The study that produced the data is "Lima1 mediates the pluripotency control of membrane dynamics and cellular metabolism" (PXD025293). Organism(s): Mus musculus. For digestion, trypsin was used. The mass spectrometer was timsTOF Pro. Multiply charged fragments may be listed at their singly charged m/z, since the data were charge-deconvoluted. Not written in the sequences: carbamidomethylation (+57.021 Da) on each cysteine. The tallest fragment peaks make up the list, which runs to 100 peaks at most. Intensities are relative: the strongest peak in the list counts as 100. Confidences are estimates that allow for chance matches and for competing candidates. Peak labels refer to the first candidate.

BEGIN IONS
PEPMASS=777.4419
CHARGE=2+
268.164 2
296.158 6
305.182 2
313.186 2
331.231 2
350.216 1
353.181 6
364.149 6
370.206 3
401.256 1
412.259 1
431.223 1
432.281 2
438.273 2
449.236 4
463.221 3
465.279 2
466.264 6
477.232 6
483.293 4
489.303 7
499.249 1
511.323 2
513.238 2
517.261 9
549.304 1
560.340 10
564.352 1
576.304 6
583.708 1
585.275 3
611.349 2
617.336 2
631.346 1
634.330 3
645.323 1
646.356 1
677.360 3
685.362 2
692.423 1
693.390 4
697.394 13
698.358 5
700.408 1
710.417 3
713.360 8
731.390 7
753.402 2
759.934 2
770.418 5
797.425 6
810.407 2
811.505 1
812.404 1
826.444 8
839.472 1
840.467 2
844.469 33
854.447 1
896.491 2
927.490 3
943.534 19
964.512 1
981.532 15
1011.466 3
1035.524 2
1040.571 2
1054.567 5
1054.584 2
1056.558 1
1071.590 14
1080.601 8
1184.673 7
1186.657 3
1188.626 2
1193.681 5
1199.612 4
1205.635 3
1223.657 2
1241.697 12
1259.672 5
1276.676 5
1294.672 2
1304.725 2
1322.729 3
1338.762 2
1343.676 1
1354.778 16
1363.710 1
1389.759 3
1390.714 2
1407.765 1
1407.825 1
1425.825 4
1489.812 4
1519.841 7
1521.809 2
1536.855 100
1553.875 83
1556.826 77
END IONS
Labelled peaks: b3-NH3 at 296.158; b3 at 313.186; y3 at 331.231; b4-NH3 at 353.181; b4 at 370.206; y4 at 432.281; b5-H2O at 465.279; b5-NH3 at 466.264; b5 at 483.293; y5 at 489.303; y6 at 560.340; b6 at 611.349; b7-NH3 at 693.390; y7 at 697.394; b7 at 710.417; y8-H2O at 826.444; b8-H2O at 839.472; b8-NH3 at 840.467; y8 at 844.469; y9 at 943.534; y10-NH3 at 1054.567; y10 at 1071.590; y11 at 1184.673; b12-H2O at 1205.635; b12 at 1223.657; y12 at 1241.697; b13-H2O at 1276.676; b13 at 1294.672; y13 at 1354.778; b14-H2O at 1389.759; b14 at 1407.765; y14-H2O at 1407.825; y14 at 1425.825; precursor at 1553.875
Best match: QALGLQVFHAGTALK (almost certain, 99%)
Mods: none
Monoisotopic mass: 1552.8726 Da
Mass error: -2.1 ppm
Matched intensity: 44%
Taxon: Mus musculus
Measured neutral mass: 1552.869 Da
Peptide ends: one end was not made by the enzyme
Order not fixed by the main ion series: none